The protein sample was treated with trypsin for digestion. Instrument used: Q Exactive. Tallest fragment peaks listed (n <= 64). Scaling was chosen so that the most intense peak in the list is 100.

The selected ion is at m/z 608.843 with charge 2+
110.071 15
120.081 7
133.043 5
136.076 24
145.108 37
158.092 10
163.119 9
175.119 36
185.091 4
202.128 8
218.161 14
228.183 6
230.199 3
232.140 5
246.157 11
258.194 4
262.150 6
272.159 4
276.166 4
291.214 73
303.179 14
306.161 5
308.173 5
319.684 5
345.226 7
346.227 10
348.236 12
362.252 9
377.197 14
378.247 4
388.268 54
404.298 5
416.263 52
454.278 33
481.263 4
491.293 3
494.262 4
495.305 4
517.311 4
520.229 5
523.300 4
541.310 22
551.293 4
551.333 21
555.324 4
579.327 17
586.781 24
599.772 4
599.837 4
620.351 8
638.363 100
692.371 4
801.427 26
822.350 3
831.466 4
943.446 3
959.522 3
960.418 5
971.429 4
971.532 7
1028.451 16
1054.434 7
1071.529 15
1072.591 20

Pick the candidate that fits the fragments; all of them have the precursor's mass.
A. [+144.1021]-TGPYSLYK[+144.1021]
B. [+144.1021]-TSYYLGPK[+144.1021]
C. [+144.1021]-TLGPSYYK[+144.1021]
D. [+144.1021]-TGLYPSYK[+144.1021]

D

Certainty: very high, 99%
Peak identities: 638.363 -> y4+; 291.214 -> y1+; 388.268 -> a3+; 416.263 -> b3+; 145.108 -> whole tag; 454.278 -> y2+; 801.427 -> y5+; 136.076 -> imm. Y; 541.310 -> y3+; 551.333 -> a4+; 579.327 -> b4+; 218.161 -> a1+; 303.179 -> b2+; 246.157 -> b1+; 620.351 -> y4-H2O+; 971.532 -> y7+; 319.684 -> y4++; 599.837 -> parent-H2O++; 523.300 -> y3-H2O+; 185.091 -> internal PS